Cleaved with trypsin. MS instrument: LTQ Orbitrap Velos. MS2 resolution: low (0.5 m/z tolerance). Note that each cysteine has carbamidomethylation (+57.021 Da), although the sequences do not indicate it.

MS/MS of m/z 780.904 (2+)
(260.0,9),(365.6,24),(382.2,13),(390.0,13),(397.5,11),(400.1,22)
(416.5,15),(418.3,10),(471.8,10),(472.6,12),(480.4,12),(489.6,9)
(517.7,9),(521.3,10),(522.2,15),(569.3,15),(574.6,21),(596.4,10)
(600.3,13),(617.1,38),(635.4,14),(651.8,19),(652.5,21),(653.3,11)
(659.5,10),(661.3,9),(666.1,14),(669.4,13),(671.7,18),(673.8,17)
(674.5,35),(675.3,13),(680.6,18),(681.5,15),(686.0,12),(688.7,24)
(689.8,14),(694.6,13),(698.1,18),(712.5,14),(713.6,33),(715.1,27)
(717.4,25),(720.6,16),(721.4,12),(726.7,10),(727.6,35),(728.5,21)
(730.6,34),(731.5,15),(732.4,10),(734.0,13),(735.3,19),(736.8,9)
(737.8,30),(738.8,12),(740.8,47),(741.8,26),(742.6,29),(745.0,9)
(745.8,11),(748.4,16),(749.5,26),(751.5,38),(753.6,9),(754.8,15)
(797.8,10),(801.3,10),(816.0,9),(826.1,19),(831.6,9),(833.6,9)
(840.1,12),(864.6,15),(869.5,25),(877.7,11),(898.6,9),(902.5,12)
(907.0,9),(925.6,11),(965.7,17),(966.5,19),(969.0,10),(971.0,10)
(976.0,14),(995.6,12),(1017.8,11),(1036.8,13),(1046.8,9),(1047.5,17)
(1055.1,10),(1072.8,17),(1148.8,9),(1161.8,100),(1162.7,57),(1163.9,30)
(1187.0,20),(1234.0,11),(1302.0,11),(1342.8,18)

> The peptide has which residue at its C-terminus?
The residue is lysine (K).

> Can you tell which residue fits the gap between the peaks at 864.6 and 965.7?
It works out to 101.1, which fits threonine (T) (residue mass 101.0).

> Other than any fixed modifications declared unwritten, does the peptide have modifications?
Modifications to report: none.

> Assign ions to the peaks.
y5 = 652.5, y7 +VI = 864.6, y8 +T = 965.7, y10 +PV = 1161.8, y11++ +A = 617.1, y14++ +PGS = 737.8, b5 = 400.1, b7 +PV = 596.4, b11 = 1072.8, y5-NH3 = 635.4, b5-H2O = 382.2, y5 M+1 = 653.3, y10 M+1 = 1162.7

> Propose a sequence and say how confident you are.
SPGSAPVTVIYNNNK (98%)

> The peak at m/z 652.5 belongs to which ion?
m/z 652.5, ion y5, the last 5 residues (YNNNK), charge 1+.

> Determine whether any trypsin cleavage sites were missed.
None.